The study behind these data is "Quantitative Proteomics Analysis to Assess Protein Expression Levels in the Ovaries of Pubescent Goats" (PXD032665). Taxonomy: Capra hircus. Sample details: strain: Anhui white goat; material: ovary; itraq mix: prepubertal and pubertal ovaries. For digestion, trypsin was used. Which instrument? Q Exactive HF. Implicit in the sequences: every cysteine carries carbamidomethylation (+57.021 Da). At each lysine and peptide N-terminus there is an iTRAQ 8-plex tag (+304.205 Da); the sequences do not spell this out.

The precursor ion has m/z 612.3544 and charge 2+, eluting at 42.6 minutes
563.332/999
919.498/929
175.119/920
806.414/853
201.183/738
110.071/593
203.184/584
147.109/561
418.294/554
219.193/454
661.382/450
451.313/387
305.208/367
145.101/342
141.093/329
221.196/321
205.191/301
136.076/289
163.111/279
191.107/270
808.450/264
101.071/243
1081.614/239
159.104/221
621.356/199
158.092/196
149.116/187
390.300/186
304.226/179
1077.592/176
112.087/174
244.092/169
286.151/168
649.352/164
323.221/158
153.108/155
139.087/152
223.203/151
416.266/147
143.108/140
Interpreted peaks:
101.071	Q immonium
112.087	R-17 immonium
158.092	y1-17
175.119	y1
244.092	internal GAN(+0.98)
286.151	y2-17
390.300	a1
416.266	y3
418.294	b1
563.332	y4
661.382	b4
806.414	y7
808.450	b5
Best candidate: IGAN(+0.98)FLQR - almost certain, 98%
Mods: deamidation on N4
Elemental formula: C48[13C]7H90N15[15N]O15
Monoisotopic mass: 1222.6977 Da
Mass error: -2.8 ppm
Share of listed intensity explained: 38%
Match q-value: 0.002
Observed mass: 1222.694 Da
Order not shown by the fragments: G2-N4, L6-Q7